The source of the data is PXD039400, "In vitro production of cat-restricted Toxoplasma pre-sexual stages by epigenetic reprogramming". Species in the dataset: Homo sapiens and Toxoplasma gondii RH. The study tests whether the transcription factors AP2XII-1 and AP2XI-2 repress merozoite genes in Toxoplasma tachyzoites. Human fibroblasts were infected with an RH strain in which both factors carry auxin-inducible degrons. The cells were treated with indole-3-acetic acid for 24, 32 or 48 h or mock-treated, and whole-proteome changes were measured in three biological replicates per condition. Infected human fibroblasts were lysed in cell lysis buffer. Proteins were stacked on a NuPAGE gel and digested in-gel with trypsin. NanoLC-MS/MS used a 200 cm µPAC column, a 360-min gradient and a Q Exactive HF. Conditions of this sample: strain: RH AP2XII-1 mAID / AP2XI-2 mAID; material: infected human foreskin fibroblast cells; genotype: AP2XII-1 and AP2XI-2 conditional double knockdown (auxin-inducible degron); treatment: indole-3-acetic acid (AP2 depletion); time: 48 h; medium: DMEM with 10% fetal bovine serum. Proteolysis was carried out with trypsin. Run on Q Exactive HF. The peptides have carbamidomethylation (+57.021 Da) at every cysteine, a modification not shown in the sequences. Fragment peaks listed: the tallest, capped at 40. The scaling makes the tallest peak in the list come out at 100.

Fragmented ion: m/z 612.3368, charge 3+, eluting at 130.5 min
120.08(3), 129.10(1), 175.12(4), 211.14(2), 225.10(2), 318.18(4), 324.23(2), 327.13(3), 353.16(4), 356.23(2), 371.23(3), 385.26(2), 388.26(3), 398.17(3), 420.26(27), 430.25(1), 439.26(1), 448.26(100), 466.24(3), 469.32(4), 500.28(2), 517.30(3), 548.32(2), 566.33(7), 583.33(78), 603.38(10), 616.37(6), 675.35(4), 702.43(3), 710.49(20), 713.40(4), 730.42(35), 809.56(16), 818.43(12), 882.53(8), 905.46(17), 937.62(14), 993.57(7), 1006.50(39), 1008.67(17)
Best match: KGVAINFVTSSDVEQLK - 99%
Calculated monoisotopic mass: 1833.9836 Da | Precursor mass error: +2.7 ppm | Share of listed intensity explained: 30% | Cleavages seen: 9 of 16 | Species: Toxoplasma gondii | Order taken from the database: K1-A4, N6-F7, S11-D12, Q15-K17
Annotated peaks: imm. F at 120.08, y1-H2O at 129.10, b4 at 356.23, y3-NH3 at 371.23, y3 at 388.26, b5 at 469.32, b10-H2O 2+ at 500.28, y4 at 517.30, b6-NH3 at 566.33, y5 at 616.37, a7 at 702.43, b7-NH3 at 713.40, b7 at 730.42, y7 at 818.43, y8 at 905.46, y9 at 1006.50
Further peaks fit a co-eluting peptide: QSAGAVVIILPR (2+), giving y1 at 175.12, y3 at 385.26, y6 at 710.49, y7 at 809.56, y9 at 937.62